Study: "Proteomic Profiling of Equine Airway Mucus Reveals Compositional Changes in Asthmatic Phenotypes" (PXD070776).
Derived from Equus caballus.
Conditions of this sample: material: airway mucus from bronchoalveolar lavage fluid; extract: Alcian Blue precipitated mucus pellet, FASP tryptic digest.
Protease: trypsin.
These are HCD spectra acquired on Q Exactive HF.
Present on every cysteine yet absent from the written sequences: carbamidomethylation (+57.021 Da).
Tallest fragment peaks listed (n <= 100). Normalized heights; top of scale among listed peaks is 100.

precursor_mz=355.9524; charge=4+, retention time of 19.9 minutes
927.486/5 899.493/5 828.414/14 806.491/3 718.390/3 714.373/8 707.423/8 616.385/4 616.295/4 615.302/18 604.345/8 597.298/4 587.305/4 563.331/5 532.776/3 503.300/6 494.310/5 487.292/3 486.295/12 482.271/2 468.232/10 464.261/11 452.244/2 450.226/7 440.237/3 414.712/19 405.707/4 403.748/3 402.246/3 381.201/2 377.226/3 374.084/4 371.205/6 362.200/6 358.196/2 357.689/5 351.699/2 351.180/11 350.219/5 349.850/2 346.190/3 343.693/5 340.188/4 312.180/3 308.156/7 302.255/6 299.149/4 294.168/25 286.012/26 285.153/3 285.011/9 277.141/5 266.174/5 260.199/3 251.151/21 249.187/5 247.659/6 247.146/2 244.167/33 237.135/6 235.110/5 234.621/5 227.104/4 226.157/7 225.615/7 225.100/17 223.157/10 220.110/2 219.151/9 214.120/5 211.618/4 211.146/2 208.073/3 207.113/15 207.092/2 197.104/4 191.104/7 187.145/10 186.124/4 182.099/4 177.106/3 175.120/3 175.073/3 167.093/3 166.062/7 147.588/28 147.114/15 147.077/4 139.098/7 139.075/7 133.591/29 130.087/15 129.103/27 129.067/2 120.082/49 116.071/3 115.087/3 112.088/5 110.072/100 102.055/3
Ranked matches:
1) RHSSFVNVHLPK (confident, 99%)
Modifications: none
Theoretical neutral mass: 1419.7735 Da
Precursor error: +4.9 ppm
Explained intensity: 73%
Bond coverage: 10 of 11
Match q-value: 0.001
Observed mass: 1419.780 Da
Cleavage: one end was not made by the enzyme
Assigned peaks:
110.072 imm(H)
112.088 imm(R-NH3)
120.082 imm(F)
129.103 y1-H2O
130.087 y1-NH3
139.075 b2-NH3++
147.077 int SS-CO
147.114 y1
147.588 b2++
175.073 int SS
182.099 b3-H2O++
186.124 int VN-CO
191.104 b3++
197.104 int HS-CO
207.113 int SF-CO
211.146 int LP
214.120 int VN
219.151 int FV-CO
223.157 int HL-CO
225.100 int HS
225.615 b4-H2O++
226.157 y2-H2O
234.621 b4++
235.110 int SF
237.135 int VH
244.167 y2
247.146 int FV
247.659 y4++
251.151 int HL
266.174 a2
277.141 b2-NH3
294.168 b2
299.149 b5-H2O++
308.156 b5++
350.219 int VHL
351.180 int NVH
351.699 parent-NH3++++
357.689 b6++
381.201 b3
403.748 y7++
405.707 b7-H2O++
414.712 b7++
440.237 a4
450.226 b4-H2O
464.261 int NVHL
468.232 b4
494.310 y4
532.776 b9++
587.305 a5
597.298 b5-H2O
615.302 b5
707.423 y6
714.373 b6
806.491 y7
828.414 b7
899.493 a8
927.486 b8